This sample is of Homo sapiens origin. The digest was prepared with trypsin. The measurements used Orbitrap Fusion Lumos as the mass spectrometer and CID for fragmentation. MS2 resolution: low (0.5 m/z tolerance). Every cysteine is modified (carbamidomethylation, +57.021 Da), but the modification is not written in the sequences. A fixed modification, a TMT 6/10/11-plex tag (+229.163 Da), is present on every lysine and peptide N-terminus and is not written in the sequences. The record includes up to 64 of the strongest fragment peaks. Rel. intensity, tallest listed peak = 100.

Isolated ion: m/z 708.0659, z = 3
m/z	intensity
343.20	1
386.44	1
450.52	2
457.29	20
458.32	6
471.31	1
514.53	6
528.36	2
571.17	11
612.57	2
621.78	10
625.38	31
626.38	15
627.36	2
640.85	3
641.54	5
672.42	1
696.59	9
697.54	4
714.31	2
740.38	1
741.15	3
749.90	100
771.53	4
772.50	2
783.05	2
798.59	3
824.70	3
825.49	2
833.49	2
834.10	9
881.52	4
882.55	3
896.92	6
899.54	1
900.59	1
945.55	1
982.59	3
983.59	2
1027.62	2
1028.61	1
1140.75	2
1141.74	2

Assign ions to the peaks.
457.29 is y4, 528.36 is y5, 625.38 is y6, 696.59 is y7, 881.52 is y9, 982.59 is y10, 771.53 is b5, 1027.62 is b7, 1140.75 is b8, 571.17 is b8²⁺, 621.78 is b9²⁺, 749.90 is b12²⁺, 833.49 is b14²⁺, 640.85 is b10-H2O²⁺, 458.32 is y4 iso1, 626.38 is y6 iso1, 697.54 is y7 iso1, 772.50 is b5 iso1

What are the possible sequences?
{"VTELVQQLTGQAPAPGQR": "99%"}